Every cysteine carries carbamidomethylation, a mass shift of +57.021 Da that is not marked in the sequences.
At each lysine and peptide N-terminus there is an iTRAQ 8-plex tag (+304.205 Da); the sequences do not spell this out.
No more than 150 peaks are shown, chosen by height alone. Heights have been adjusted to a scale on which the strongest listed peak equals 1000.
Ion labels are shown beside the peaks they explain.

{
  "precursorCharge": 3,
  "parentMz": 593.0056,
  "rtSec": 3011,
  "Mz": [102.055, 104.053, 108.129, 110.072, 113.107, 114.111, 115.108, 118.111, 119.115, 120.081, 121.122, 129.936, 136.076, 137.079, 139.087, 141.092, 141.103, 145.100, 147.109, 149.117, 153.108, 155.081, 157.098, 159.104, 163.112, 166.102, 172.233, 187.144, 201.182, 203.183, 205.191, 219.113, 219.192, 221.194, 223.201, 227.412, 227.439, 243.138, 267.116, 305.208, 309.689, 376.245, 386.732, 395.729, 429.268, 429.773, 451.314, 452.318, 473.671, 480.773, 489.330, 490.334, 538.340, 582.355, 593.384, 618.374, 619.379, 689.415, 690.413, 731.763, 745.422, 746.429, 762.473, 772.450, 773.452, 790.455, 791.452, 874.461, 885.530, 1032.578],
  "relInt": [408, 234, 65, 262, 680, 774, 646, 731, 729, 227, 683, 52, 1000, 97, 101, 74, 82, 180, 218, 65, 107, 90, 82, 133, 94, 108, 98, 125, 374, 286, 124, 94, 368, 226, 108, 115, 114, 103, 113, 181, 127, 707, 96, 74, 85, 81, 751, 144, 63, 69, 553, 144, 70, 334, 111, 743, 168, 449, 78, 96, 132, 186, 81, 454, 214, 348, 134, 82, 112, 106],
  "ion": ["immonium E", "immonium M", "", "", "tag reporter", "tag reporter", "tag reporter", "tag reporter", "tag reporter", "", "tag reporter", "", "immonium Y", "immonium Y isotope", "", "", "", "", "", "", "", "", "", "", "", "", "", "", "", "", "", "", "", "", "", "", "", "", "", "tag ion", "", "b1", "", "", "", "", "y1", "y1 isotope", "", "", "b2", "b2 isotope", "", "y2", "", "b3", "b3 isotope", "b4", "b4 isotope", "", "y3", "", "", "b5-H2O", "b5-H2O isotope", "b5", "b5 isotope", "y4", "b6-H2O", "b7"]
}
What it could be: {"ALEATIEYMK": "99%"}
Modified residues: only the fixed ones
Calculated monoisotopic mass: 1775.9953 Da
Error: -0.2 ppm
Intensity explained: 69%
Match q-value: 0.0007
Order not fixed by the main ion series: none

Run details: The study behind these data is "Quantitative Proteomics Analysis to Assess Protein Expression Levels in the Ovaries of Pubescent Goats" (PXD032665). Derived from Capra hircus. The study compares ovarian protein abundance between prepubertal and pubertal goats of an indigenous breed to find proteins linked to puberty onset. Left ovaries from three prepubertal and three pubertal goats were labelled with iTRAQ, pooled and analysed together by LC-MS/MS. Experimental condition: strain: Anhui white goat; material: ovary; itraq mix: prepubertal and pubertal ovaries. The proteins underwent trypsin digestion. The measurements were made on Q Exactive HF.